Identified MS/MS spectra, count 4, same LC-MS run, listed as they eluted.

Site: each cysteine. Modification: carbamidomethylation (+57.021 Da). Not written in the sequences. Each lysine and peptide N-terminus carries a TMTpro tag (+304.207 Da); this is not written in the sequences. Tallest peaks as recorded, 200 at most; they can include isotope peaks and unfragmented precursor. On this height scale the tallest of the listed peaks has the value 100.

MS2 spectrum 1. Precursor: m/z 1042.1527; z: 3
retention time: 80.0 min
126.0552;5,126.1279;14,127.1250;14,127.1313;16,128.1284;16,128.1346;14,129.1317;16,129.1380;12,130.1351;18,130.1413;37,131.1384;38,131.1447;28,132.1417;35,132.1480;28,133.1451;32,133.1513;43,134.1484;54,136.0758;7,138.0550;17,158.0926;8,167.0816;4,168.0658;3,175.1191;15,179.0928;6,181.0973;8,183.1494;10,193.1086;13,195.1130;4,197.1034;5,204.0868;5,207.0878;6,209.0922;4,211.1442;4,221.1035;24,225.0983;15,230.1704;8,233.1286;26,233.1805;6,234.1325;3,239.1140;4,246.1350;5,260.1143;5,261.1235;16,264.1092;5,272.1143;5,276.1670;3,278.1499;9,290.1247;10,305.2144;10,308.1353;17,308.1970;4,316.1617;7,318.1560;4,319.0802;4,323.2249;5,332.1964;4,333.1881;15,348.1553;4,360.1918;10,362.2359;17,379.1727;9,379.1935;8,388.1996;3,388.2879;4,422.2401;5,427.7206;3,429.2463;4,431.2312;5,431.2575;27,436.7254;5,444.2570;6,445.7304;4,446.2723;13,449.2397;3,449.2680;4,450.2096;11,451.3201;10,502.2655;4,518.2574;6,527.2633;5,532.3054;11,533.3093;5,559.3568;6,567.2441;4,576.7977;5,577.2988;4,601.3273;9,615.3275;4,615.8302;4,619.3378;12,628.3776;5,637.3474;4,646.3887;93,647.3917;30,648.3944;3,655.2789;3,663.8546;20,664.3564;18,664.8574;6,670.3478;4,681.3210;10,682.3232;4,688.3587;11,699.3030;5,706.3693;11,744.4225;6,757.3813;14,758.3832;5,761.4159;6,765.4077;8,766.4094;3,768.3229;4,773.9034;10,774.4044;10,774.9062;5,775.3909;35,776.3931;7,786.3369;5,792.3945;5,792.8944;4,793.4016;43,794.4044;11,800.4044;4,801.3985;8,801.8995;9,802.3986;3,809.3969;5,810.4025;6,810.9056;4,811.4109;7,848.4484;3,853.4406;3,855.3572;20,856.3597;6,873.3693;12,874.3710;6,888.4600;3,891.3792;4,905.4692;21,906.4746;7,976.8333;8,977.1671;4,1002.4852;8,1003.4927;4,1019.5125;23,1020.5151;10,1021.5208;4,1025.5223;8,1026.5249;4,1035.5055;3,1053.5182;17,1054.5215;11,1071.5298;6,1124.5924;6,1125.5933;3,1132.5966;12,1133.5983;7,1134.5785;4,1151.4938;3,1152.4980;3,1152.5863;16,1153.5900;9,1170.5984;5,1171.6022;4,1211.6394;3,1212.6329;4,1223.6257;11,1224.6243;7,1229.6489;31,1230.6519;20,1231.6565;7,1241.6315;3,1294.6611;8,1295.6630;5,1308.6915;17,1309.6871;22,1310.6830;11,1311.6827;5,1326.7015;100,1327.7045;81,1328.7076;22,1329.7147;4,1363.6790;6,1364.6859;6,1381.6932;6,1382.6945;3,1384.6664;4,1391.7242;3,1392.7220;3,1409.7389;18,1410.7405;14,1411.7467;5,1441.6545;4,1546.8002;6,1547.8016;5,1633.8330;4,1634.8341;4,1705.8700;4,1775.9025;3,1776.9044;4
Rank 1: GS[Phospho]TSSSPYVAASHT[Phospho]PPINGSDSILGTR via the M+1 peak
Posterior probability: 85%
Alternative assignments: GST[Phospho]SSSPYVAASHT[Phospho]PPINGSDSILGTR via the M+1 peak (10%)
The doubt is over which residue is modified.
Monoisotopic mass: 3122.4283 Da; Protein: Transcription factor 12 (Tcf12, Q61286)
Assigned peaks for the leading candidate: 126.1279 reporter ion, 127.1250 reporter ion, 127.1313 reporter ion, 128.1284 reporter ion, 128.1346 reporter ion, 129.1317 reporter ion, 129.1380 reporter ion, 130.1351 reporter ion, 130.1413 reporter ion, 131.1384 reporter ion, 131.1447 reporter ion, 132.1417 reporter ion, 132.1480 reporter ion, 133.1451 reporter ion, 133.1513 reporter ion, 134.1484 reporter ion, 136.0758 Imm-Y, 158.0926 y1-NH3, 175.1191 y1, 183.1494 internal-PI-CO, 195.1130 internal-PP, 197.1034 internal-SH-CO, 207.0878 internal-SH-H2O, 211.1442 internal-PI, 225.0983 internal-SH, 233.1286 internal-PY-CO, 234.1325 internal-PY-CO isotope, 261.1235 internal-PY, 276.1670 y2, 305.2144 whole tag, 308.1970 internal-PPI, 316.1617 y3-NH3, 319.0802 internal-HT[Phospho], 333.1881 y3, 348.1553 internal-SPY, 360.1918 internal-PYV, 362.2359 b1, 422.2401 internal-PPIN, 429.2463 y4-NH3, 431.2312 internal-PYVA, 431.2575 b2-H3PO4, 446.2723 y4, 502.2655 internal-PYVAA, 532.3054 b3-H3PO4, 533.3093 b3-H3PO4 isotope, 559.3568 y5, 615.3275 y12 2+, 615.8302 y12 2+ isotope, 619.3378 b4-H3PO4, 628.3776 y6-H2O, 646.3887 y6, 647.3917 y6 isotope, 648.3944 y6 2nd isotope, 663.8546 y13 2+, 664.3564 y13 2+ isotope, 664.8574 y13 2+ 2nd isotope, 699.3030 b4-H2O, 706.3693 b5-H3PO4, 761.4159 y7, 773.9034 y15-H3PO4 2+, 774.4044 y15-H3PO4 2+ isotope, 774.9062 y15-H3PO4 2+ 2nd isotope, 786.3369 b5-H2O, 793.4016 b6-H3PO4, 794.4044 b6-H3PO4 isotope, 848.4484 y8, 873.3693 b6-H2O, 874.3710 b6-H2O isotope, 891.3792 b6, 905.4692 y9, 906.4746 y9 isotope, 1002.4852 y10-NH3, 1003.4927 y10-NH3 isotope, 1019.5125 y10, 1020.5151 y10 isotope, 1021.5208 y10 2nd isotope, 1053.5182 b8-H3PO4, 1054.5215 b8-H3PO4 isotope, 1132.5966 y11, 1133.5983 y11 isotope, 1151.4938 b8, 1152.4980 b8 isotope, 1152.5863 b9-H3PO4, 1153.5900 b9-H3PO4 isotope, 1211.6394 y12-H2O, 1212.6329 y12-NH3, 1223.6257 b10-H3PO4, 1224.6243 b10-H3PO4 isotope, 1229.6489 y12, 1230.6519 y12 isotope, 1231.6565 y12 2nd isotope, 1294.6611 b11-H3PO4, 1295.6630 b11-H3PO4 isotope, 1308.6915 y13-H2O, 1309.6871 y13-NH3, 1310.6830 y13-NH3 isotope, 1311.6827 y13-NH3 2nd isotope, 1326.7015 y13, 1327.7045 y13 isotope, 1328.7076 y13 2nd isotope, 1329.7147 y13 3rd isotope, 1381.6932 b12-H3PO4, 1382.6945 b12-H3PO4 isotope, 1409.7389 y14-H3PO4, 1410.7405 y14-H3PO4 isotope, 1411.7467 y14-H3PO4 2nd isotope, 1546.8002 y15-H3PO4, 1547.8016 y15-H3PO4 isotope, 1633.8330 y16-H3PO4, 1634.8341 y16-H3PO4 isotope, 1775.9025 y18-H3PO4, 1776.9044 y18-H3PO4 isotope

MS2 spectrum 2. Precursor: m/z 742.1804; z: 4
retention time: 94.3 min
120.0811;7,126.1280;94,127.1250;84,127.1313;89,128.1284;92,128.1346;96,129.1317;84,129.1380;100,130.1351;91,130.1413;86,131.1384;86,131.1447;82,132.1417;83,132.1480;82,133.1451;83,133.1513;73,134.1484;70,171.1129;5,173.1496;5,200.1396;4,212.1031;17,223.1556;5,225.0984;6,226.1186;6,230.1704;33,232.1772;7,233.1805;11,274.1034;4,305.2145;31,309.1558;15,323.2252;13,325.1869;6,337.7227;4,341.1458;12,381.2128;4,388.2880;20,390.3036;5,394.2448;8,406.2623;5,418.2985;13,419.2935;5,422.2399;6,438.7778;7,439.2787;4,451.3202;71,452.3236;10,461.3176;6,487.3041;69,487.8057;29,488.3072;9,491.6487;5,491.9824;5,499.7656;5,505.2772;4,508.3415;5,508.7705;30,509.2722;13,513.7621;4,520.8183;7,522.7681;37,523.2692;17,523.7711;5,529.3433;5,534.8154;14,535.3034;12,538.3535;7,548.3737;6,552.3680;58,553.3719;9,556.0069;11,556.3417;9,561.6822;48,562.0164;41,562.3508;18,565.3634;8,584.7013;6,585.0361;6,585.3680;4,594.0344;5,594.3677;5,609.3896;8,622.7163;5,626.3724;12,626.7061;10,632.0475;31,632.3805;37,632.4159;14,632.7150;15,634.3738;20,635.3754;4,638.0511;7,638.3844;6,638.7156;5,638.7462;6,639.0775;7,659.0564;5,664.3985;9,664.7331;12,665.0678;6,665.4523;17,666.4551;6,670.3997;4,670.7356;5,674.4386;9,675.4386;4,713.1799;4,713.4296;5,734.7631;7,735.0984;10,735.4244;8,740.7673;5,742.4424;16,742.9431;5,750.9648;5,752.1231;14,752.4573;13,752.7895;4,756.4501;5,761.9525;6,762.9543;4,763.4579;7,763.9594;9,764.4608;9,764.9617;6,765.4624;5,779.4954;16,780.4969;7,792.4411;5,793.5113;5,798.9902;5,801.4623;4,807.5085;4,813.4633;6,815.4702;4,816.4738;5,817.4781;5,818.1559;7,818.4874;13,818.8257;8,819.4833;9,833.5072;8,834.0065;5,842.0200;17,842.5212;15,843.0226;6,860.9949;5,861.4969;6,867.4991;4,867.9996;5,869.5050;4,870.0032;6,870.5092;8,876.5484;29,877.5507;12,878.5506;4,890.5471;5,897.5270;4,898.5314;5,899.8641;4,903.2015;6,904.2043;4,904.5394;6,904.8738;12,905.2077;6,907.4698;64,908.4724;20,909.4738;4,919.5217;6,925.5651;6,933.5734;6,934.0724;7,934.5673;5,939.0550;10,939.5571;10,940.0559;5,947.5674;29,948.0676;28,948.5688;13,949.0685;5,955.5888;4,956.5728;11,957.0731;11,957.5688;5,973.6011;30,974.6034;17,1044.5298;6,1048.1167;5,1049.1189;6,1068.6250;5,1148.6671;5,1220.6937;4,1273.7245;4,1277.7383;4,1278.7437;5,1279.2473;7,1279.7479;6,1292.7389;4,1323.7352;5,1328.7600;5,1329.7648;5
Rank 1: RGRPPAEKLS[Phospho]PNPPNLTK via the M+1 peak
Posterior probability: 99%
Monoisotopic mass: 2963.6892 Da; Protein: SWI/SNF-related matrix-associated actin-dependent regulator of chromatin subfamily A member 4 (Smarca4, Q3TKT4)
Assigned peaks: 126.1280 reporter ion, 127.1250 reporter ion, 127.1313 reporter ion, 128.1284 reporter ion, 128.1346 reporter ion, 129.1317 reporter ion, 129.1380 reporter ion, 130.1351 reporter ion, 130.1413 reporter ion, 131.1384 reporter ion, 131.1447 reporter ion, 132.1417 reporter ion, 132.1480 reporter ion, 133.1451 reporter ion, 133.1513 reporter ion, 134.1484 reporter ion, 305.2145 whole tag, 309.1558 internal-PNP, 325.1869 internal-PNL, 337.7227 b3 2+, 422.2399 internal-PPNL, 438.7778 y5 2+, 439.2787 y5 2+ isotope, 451.3202 y1, 452.3236 y1 isotope, 461.3176 b1, 487.3041 y6 2+, 487.8057 y6 2+ isotope, 488.3072 y6 2+ 2nd isotope, 534.8154 b7 2+, 552.3680 y2, 553.3719 y2 isotope, 665.4523 y3, 666.4551 y3 isotope, 674.4386 b3, 675.4386 internal-EKL, 750.9648 b8 2+, 779.4954 y4, 780.4969 y4 isotope, 798.9902 b9-NH3 2+, 807.5085 b9 2+, 842.0200 b10-H3PO4 2+, 842.5212 b10-H3PO4 2+ isotope, 843.0226 b10-H3PO4 2+ 2nd isotope, 876.5484 y5, 877.5507 y5 isotope, 878.5506 y5 2nd isotope, 890.5471 b11-H3PO4 2+, 947.5674 b12-H3PO4 2+, 948.0676 b12-H3PO4 2+ isotope, 948.5688 b12-H3PO4 2+ 2nd isotope, 949.0685 b12-H3PO4 2+ 3rd isotope, 955.5888 y6-H2O, 956.5728 y6-NH3, 957.5688 y6-NH3 isotope, 973.6011 y6, 974.6034 y6 isotope, 1068.6250 b7

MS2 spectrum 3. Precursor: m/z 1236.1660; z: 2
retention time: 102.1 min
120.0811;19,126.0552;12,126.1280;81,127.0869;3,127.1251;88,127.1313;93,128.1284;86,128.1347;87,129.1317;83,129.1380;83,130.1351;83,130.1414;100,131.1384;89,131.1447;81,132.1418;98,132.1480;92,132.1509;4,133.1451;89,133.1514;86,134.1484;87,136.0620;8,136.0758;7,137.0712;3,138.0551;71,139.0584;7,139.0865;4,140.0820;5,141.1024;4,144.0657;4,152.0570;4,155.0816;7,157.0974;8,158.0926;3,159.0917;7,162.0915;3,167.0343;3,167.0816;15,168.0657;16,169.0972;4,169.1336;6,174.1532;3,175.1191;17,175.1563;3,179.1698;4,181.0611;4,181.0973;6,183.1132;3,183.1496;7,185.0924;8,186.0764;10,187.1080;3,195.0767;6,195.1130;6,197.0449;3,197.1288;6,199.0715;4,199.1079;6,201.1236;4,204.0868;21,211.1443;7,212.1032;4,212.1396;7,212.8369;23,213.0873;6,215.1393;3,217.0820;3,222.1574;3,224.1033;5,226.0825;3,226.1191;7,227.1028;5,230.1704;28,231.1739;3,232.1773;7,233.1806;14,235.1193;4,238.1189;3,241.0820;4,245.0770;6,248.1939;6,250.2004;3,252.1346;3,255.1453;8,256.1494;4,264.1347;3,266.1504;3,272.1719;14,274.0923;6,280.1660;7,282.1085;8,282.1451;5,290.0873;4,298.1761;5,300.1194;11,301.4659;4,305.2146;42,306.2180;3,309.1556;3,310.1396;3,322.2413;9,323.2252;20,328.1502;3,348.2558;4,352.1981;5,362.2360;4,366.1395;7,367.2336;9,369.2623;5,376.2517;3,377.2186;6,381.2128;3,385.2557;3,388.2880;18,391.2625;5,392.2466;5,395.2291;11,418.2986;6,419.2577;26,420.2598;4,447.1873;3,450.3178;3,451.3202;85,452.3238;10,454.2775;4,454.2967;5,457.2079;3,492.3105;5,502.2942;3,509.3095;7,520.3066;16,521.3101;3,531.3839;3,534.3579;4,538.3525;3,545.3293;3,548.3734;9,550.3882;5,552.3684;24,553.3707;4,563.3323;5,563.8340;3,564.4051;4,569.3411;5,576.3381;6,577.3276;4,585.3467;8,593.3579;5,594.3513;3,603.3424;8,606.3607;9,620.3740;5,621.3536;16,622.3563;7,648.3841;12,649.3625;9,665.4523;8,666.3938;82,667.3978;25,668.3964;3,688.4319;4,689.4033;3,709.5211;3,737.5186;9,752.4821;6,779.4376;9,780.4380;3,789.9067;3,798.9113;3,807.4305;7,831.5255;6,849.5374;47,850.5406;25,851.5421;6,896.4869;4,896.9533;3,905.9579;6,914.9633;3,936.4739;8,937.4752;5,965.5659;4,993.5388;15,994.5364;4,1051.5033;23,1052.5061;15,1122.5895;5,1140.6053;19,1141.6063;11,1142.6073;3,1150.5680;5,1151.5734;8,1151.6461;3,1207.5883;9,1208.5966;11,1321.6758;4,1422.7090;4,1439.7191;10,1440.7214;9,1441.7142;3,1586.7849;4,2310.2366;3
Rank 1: NTTWEDVGLWDPSLTK via the M+1 peak
Posterior probability: 99%
Monoisotopic mass: 2469.3037 Da; Protein: Activity-dependent neuroprotector homeobox protein (Adnp, Q9Z103)
Assigned peaks: 126.1280 reporter ion, 127.1251 reporter ion, 127.1313 reporter ion, 128.1284 reporter ion, 128.1347 reporter ion, 129.1317 reporter ion, 129.1380 reporter ion, 130.1351 reporter ion, 130.1414 reporter ion, 131.1384 reporter ion, 131.1447 reporter ion, 132.1418 reporter ion, 132.1480 reporter ion, 132.1509 reporter ion, 133.1451 reporter ion, 133.1514 reporter ion, 134.1484 reporter ion, 159.0917 Imm-W, 280.1660 internal-PSL-H2O, 282.1085 internal-DPS-H2O, 298.1761 internal-PSL, 300.1194 internal-DPS, 305.2146 whole tag, 306.2180 whole tag isotope, 391.2625 a1, 419.2577 b1, 420.2598 b1 isotope, 451.3202 y1, 452.3238 y1 isotope, 492.3105 a2, 502.2942 b2-H2O, 520.3066 b2, 521.3101 b2 isotope, 534.3579 y2-H2O, 552.3684 y2, 553.3707 y2 isotope, 593.3579 a3, 603.3424 b3-H2O, 621.3536 b3, 622.3563 b3 isotope, 665.4523 y3, 752.4821 y4, 779.4376 a4, 780.4380 a4 isotope, 807.4305 b4, 831.5255 y5-H2O, 849.5374 y5, 850.5406 y5 isotope, 851.5421 y5 2nd isotope, 936.4739 b5, 937.4752 b5 isotope, 1051.5033 b6, 1052.5061 b6 isotope, 1150.5680 b7, 1151.5734 b7 isotope, 1207.5883 b8, 1208.5966 b8 isotope

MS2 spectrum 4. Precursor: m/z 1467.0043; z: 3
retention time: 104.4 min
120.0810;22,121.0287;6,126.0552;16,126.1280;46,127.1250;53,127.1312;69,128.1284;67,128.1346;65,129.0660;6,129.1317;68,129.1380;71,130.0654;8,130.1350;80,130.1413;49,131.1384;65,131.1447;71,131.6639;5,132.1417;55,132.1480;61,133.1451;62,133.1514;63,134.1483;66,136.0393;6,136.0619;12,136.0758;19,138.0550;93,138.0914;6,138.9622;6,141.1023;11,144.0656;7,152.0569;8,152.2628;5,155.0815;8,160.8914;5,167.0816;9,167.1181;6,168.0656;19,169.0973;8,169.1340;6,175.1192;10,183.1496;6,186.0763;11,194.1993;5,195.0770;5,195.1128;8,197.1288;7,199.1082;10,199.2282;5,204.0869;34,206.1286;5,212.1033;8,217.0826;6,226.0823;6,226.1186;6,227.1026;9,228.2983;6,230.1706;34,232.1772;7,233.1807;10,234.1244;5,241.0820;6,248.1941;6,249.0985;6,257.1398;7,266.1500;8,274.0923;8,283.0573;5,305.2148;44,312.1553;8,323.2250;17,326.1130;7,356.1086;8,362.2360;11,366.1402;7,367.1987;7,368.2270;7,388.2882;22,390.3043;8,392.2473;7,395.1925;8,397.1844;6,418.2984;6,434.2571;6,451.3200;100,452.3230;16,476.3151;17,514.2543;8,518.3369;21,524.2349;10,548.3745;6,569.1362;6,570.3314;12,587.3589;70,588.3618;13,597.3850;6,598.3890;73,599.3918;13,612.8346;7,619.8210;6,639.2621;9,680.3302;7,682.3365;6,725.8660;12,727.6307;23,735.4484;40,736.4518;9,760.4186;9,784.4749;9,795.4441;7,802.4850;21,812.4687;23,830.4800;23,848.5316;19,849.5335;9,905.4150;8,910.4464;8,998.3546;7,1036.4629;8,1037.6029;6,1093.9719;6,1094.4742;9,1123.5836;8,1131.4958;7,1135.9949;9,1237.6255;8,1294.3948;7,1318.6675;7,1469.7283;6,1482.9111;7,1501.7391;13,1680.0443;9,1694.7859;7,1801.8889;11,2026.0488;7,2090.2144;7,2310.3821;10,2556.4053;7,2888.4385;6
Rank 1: GRS[Phospho]PQPPAEEDEDDFDDTLVAIDTYNCDLHFK via the M+1 peak
Posterior probability: 99%
Monoisotopic mass: 4396.9968 Da; Protein: Heterogeneous nuclear ribonucleoprotein U-like protein 1 (Hnrnpul1, Q8VDM6)
Assigned peaks: 120.0810 Imm-F, 126.1280 reporter ion, 127.1250 reporter ion, 127.1312 reporter ion, 128.1284 reporter ion, 128.1346 reporter ion, 129.1317 reporter ion, 129.1380 reporter ion, 130.1350 reporter ion, 130.1413 reporter ion, 131.1384 reporter ion, 131.1447 reporter ion, 132.1417 reporter ion, 132.1480 reporter ion, 133.1451 reporter ion, 133.1514 reporter ion, 134.1483 reporter ion, 136.0758 Imm-Y, 266.1500 internal-PPA, 305.2148 whole tag, 362.2360 b1, 368.2270 y3 2+, 395.1925 internal-PPAE, 451.3200 y1, 452.3230 y1 isotope, 518.3369 b2, 524.2349 internal-PPAEE, 587.3589 b3-H3PO4, 588.3618 b3-H3PO4 isotope, 598.3890 y2, 599.3918 y2 isotope, 639.2621 internal-PPAEED, 725.8660 b11-H3PO4 2+, 735.4484 y3, 736.4518 y3 isotope, 812.4687 b5-H3PO4, 848.5316 y4, 849.5335 y4 isotope, 905.4150 b14-H3PO4 2+, 910.4464 b5, 1036.4629 b16-H3PO4 2+, 1093.9719 b17-H3PO4 2+, 1094.4742 b17-H3PO4 2+ isotope, 1123.5836 y6, 1237.6255 y7, 1501.7391 y9, 1694.7859 b13-H3PO4

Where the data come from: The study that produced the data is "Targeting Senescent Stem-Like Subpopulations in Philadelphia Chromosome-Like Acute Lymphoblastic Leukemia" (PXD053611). The sample is from Mus musculus. Cells were lysed, digested, desalted and labelled with TMT16, then pooled. The pool was separated by high-pH HPLC into 40 fractions concatenated to 20. Phosphopeptides were enriched with TiO2 and analysed on a Q Exactive HF. Protease for the digest: trypsin. Spectra were acquired by HCD fragmentation; the instrument was Q Exactive HF.